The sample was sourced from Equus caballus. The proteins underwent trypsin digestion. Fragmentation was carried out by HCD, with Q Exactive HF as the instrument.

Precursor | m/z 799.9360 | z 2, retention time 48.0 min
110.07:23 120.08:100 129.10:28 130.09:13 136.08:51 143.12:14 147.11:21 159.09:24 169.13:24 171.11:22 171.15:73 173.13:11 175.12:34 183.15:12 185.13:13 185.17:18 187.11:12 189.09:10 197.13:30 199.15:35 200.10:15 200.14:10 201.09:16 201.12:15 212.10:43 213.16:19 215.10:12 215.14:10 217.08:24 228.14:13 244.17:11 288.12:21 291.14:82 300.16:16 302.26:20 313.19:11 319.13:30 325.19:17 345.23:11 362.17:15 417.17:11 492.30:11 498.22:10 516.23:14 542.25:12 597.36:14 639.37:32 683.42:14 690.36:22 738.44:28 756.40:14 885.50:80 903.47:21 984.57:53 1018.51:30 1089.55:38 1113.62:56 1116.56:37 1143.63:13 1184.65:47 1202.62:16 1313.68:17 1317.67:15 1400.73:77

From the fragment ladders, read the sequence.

Taking the precursor at m/z 799.9360 with its charge of 2+, we get a neutral mass of 1597.857 Da.

y ions: C-terminus first, starting mass water plus a proton (19.018):
y1 175.12: +156.10 = R
y3 345.23: +170.11 = a gap, perhaps A + V, or G + L/I
y4 492.30: +147.07 = F
y5 639.37: +147.07 = F
y6 738.44: +99.07 = V
y7 885.50: +147.06 = F
y8 984.57: +99.07 = V
y9 1113.62: +129.05 = E
y10 1184.65: +71.03 = A
y12 1400.73: +216.08 = a gap, perhaps D + T, or E + S
Remaining mass between the last y ion and MH+: 198.13 = tentatively V + V

These steps get as far as <198.13><216.08>AEVFVFF<170.11>R, leaving the gaps open.

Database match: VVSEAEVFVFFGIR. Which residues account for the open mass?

VV weighs 198.137, for the gap of 198.13.
SE weighs 216.075, for the gap of 216.08.
GI weighs 170.106, for the gap of 170.11.
Total: 1597.850 Da calculated, 1597.857 Da from the precursor.

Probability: 99%
Ion assignments:
ion	m/z
y1	175.12
y3	345.23
y4	492.30
y5	639.37
y6	738.44
y7	885.50
y8	984.57
y9	1113.62
y10	1184.65
y12	1400.73
b2	199.15
a2	171.15
internal GI-CO	143.12
internal GI	171.11
internal VS	187.11
internal SE-CO	189.09
internal EA	201.09
internal SE	217.08
internal SEA	288.12
internal AEV	300.16
internal SEAE	417.17
immonium F	120.08